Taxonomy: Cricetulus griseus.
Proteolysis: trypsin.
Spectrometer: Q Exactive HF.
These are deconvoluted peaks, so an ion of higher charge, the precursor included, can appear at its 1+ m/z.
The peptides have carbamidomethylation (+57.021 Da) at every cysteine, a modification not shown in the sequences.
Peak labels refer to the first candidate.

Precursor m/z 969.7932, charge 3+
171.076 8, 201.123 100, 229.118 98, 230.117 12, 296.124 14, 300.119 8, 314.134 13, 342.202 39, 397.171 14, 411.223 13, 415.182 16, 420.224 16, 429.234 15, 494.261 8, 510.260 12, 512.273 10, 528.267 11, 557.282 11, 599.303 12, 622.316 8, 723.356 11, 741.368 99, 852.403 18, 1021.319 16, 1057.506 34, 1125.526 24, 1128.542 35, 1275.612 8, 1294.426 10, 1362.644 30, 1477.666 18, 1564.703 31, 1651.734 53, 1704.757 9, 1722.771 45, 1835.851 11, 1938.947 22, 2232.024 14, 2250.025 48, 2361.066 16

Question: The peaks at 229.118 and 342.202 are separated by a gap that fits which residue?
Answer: Delta = 113.084; match: leucine or isoleucine (L/I) (residue mass 113.084).

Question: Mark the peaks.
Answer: 201.123 is a2, 229.118 is b2, 296.124 is int. PSE-18, 314.134 is int. PSE, 342.202 is b3, 411.223 is b4-18, 415.182 is int. PSET, 420.224 is y3, 429.234 is b4, 512.273 is b5-18, 528.267 is int. PSETL, 557.282 is y4, 599.303 is int. PSETLA, 723.356 is y6-18, 741.368 is y6, 852.403 is y7-17, 1057.506 is y9, 1125.526 is y21^2+, 1128.542 is y10, 1275.612 is y11, 1362.644 is y12, 1477.666 is y13, 1564.703 is y14, 1651.734 is y15, 1704.757 is y16-18, 1722.771 is y16, 1835.851 is y17, 2232.024 is y21-18, 2250.025 is y21, 2361.066 is y22-17

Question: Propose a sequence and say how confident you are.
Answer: DLLSTQPSETLASSDSFASTQPSHSWK
P(correct): 0.99

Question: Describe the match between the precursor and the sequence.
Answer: The theoretical m/z is 969.7929, which gives an error of +0.3 ppm.